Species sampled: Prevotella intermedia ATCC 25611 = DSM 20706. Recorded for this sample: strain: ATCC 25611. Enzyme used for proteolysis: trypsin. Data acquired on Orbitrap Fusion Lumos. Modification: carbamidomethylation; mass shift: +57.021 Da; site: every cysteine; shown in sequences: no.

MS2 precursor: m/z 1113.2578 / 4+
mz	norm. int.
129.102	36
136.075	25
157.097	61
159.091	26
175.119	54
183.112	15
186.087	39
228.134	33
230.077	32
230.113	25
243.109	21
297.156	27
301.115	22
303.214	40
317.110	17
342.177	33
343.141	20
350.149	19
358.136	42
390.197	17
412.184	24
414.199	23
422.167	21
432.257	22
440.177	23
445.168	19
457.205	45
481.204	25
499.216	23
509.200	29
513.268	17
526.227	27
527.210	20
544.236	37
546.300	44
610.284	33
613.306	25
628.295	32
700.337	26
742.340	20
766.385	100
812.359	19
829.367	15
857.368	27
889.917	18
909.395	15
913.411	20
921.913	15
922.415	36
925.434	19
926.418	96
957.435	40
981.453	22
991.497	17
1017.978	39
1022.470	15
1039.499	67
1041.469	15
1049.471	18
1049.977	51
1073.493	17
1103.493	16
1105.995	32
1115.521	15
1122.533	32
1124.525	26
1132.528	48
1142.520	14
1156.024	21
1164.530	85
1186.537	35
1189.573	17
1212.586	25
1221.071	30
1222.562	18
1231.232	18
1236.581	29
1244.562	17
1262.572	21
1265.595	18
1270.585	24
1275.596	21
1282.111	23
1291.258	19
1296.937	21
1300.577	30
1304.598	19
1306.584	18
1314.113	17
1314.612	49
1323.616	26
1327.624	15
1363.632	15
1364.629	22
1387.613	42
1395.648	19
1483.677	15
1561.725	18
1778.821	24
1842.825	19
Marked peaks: 175.119 = y(1) +R, 303.214 = y(2) +K, 432.257 = y(3) +E, 546.300 = y(4) +N, 766.385 = y(6) +GY, 926.418 = y(7) +C, 1039.499 = y(8) +L, 157.097 = b(2) +VG, 228.134 = b(3) +A, 342.177 = b(4) +N, 457.205 = b(5) +D, 544.236 = b(6) +S, 909.395 = y(7)-NH3, 1022.470 = y(8)-NH3, 440.177 = b(5)-NH3, 526.227 = b(6)-H2O, 527.210 = b(6)-NH3, 129.102 = a(2), 1483.677 = p³⁺, 243.109 = int. GAN, 301.115 = int. AND, 317.110 = int. NDS, 358.136 = int. GAND, 136.075 = imm Y, 159.091 = imm W
First choice: VGANDSPNSQVDNDNKYWIAQGQAMFNLSNMLCGYNEKR isolated at M+1
P(correct): 60%
Also possible: VGANDSPDSQVDNDNKYWIAQGQAMFNLSNMLCGYNEKR (confidence 30%)
Another sequence also explains some of the peaks.